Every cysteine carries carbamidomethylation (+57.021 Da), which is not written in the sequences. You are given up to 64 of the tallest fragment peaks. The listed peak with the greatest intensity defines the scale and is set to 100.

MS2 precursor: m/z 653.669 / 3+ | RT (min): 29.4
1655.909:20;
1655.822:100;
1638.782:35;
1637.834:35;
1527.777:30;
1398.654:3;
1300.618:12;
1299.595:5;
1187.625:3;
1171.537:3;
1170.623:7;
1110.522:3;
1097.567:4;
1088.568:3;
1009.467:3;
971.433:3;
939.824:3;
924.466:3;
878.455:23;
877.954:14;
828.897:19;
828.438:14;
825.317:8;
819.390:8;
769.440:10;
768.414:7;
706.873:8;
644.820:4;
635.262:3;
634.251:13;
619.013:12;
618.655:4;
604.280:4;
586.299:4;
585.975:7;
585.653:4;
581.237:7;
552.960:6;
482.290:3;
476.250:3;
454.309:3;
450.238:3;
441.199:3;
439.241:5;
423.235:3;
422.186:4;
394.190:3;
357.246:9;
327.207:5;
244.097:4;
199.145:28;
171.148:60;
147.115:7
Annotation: 586.299 y10^2+, 1171.537 b9, 1299.595 b10, 1655.822 b14, 828.438 b14^2+, 1637.834 b14-H2O, 1638.782 b14-NH3, 819.390 b14-H2O^2+
Interpretation: RM(+15.99)LENQVHM(+15.99)KATALER
How sure: tentative, 45%

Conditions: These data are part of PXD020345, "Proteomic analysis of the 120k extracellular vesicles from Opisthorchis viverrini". Species sampled: Opisthorchis viverrini. Vesicles from adult fluke culture medium purified by ultracentrifugation and an iodixanol gradient; trypsin shaving, sonication cargo release, Triton/SDS membrane solubilisation; in-gel digestion (5 slices); Eksigent nanoLC C18, TripleTOF 6600, positive mode, information-dependent acquisition. Digestion protease: trypsin. Analysis was carried out on TripleTOF 6600.